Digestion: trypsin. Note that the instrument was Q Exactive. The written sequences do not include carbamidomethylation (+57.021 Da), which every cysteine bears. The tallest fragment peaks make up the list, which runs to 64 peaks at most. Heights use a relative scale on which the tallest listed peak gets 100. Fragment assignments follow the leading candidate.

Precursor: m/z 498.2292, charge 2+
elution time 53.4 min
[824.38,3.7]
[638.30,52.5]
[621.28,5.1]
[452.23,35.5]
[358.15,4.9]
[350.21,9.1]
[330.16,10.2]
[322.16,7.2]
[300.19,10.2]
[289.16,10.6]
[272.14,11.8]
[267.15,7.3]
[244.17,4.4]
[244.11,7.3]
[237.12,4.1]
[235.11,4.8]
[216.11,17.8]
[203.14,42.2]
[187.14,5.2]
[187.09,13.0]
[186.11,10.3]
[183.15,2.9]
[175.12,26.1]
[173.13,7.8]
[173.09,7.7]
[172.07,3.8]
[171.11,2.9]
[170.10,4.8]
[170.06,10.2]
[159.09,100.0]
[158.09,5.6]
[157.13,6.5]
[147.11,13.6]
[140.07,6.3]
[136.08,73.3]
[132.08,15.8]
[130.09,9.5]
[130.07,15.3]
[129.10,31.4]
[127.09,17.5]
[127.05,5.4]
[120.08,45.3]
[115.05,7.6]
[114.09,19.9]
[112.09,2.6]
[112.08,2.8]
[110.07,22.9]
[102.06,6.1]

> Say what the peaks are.
ion	m/z
y1 +R	175.12
y2 +N	289.16
y3 +Y	452.23
y4 +W	638.30
y5 +W	824.38
b2 +GG	115.05
b3 +G	172.07
b4 +W	358.15
y1-17	158.09
y2-17	272.14
y4-17	621.28
a4	330.16
int GW-28	216.11
int GW	244.11
Imm-R-17	112.09
Imm-Y	136.08
Imm-W	159.09

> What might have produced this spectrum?
1) GGGWWYNR (very strong, 99%)

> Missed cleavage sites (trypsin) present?
The peptide contains none.

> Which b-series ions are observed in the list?
b2, b3 and b4.